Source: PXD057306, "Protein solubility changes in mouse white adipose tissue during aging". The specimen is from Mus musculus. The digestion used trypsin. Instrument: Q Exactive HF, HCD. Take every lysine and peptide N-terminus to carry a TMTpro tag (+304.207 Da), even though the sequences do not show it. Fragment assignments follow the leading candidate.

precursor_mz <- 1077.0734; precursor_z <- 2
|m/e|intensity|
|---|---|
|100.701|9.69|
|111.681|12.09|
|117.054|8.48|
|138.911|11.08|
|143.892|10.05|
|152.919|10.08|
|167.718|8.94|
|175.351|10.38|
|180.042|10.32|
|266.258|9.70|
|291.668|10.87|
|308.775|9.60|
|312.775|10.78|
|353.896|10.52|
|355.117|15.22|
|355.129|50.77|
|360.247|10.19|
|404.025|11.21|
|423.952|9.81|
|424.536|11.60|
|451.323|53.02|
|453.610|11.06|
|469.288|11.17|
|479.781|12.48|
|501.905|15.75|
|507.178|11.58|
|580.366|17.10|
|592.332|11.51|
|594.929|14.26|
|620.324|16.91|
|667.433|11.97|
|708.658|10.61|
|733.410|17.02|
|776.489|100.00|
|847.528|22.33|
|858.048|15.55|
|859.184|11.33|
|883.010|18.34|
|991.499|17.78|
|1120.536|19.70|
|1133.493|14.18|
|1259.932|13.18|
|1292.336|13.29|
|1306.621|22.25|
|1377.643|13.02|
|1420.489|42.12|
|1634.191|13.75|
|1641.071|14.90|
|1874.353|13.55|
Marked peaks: 776.489 is y4, 451.323 is y1, 847.528 is y5, 1306.621 is b8, 1120.536 is b7, 991.499 is b6, 580.366 is y2, 733.410 is b4, 620.324 is b3, 592.332 is a3
Candidate sequences:
- GEELEEEWAPVEK | very strong, 99%
PTMs: only the fixed ones
Share of listed intensity explained: 36%
Cleavages seen: 8 of 12
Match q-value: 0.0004
Source protein: Adipocyte enhancer-binding protein 1 (Aebp1, Q640N1)
Position in protein: 361-373
Taxon: Mus musculus
Neutral mass: 2152.132 Da
Order taken from the database: G1-E3, P10-V11